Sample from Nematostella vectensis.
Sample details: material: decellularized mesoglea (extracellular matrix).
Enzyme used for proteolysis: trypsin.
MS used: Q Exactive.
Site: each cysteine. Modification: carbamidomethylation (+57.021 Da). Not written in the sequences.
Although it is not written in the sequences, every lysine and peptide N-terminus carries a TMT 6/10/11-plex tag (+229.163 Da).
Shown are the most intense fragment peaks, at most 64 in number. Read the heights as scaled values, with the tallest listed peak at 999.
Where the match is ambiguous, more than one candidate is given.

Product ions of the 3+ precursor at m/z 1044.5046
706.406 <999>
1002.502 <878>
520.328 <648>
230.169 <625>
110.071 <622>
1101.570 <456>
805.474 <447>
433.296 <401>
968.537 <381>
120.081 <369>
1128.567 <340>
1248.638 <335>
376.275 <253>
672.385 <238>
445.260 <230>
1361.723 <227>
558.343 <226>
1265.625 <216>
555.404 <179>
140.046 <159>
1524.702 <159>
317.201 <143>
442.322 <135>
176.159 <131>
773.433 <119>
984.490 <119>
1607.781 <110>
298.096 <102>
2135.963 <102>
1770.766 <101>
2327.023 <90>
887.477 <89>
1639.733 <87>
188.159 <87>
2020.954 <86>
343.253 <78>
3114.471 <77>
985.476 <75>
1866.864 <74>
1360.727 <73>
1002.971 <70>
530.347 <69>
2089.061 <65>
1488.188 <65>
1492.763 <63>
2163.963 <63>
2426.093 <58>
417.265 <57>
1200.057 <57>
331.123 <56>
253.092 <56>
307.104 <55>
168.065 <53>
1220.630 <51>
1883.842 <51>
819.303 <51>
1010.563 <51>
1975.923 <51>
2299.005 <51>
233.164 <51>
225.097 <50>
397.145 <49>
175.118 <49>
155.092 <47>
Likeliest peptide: SQLNTNDVFIMDSGDHCYVWSGK
Estimated confidence: confident, 99%
Modifications: only the fixed ones; Elemental formula: C131[13C]8H209N33[15N]2O43S2; Monoisotopic mass: 3130.4894 Da; Precursor mass error: +0.8 ppm; Intensity explained: 85%; From protein: Gelsolin-like domain-containing protein (NEMVEDRAFT_v1g98719, A7RZ87); Position in protein: 305-327; Neutral mass: 3130.492 Da
Fragment matches: y1 +K 376.275; y2 +G 433.296; y3 +S 520.328; y4 +W 706.406; y5 +V 805.474; y6 +Y 968.537; y7 +C 1128.567; y8 +H 1265.625; y11 +SGD 1524.702; y12 +D 1639.733; y13 +M 1770.766; y14 +I 1883.842; b1 +S 317.201; b2 +Q 445.260; b3 +L 558.343; b4 +N 672.385; b5 +T 773.433; b6 +N 887.477; b7 +D 1002.502; b8 +V 1101.570; b9 +F 1248.638; b10 +I 1361.723; b11 +M 1492.763; b12 +D 1607.781; b15 +SGD 1866.864; b17 +HC 2163.963; b18 +Y 2327.023; b19 +V 2426.093; b7-H2O 984.490; b7-NH3 985.476; a2 417.265; a3 530.347; a17 2135.963; int. DH-CO 225.097; int. DH 253.092; int. HC 298.096; int. TND 331.123; int. SGDH 397.145; H immonium 110.071; F immonium 120.081; intact tag 230.169